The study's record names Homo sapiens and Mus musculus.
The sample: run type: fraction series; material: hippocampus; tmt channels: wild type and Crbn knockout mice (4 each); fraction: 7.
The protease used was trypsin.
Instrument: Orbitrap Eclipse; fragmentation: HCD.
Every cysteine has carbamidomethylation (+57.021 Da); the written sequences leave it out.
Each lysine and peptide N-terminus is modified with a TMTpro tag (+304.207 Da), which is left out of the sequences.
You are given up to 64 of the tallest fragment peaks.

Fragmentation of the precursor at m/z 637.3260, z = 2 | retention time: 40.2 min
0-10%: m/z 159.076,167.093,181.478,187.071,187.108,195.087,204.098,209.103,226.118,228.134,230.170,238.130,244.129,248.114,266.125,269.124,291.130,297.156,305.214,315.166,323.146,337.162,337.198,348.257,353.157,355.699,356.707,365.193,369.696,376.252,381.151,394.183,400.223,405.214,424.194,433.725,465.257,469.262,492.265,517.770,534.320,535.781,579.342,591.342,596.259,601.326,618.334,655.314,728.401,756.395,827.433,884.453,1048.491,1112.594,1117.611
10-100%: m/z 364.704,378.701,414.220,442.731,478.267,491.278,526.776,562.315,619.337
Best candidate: ADAGHAGVSAN
ID confidence: near certain
Modified residues: only the fixed ones | Error: -0.7 ppm | Bonds covered: 9 of 10 | Order not fixed by the main ion series: A10-N11
Fragment annotation: y2 at 204.098 | y3 at 291.130 | y7 at 655.314 | b1 at 376.252 | b2 at 491.278 | b3 at 562.315 | b4 at 619.337 | b5 at 756.395 | b5(2+) at 378.701 | b6 at 827.433 | b6(2+) at 414.220 | b7 at 884.453 | b7(2+) at 442.731 | b8(2+) at 492.265 | b9(2+) at 535.781 | y2-NH3 at 187.071 | b4-H2O at 601.326 | b5-H2O(2+) at 369.696 | b6-H2O(2+) at 405.214 | b7-H2O(2+) at 433.725 | b9-H2O(2+) at 526.776 | a1 at 348.257 | a3 at 534.320 | a4 at 591.342 | a5 at 728.401 | int. SA at 159.076 | int. GH-CO at 167.093 | int. VS at 187.108 | int. GH at 195.087 | int. HA at 209.103 | int. GVS-H2O at 226.118 | int. AGV at 228.134 | int. GVS at 244.129 | int. AGH at 266.125 | int. AGVS at 315.166 | int. GHAG at 323.146 | int. AGHA at 337.162 | int. HAGV at 365.193 | int. DAGH at 381.151 | intact tag at 305.214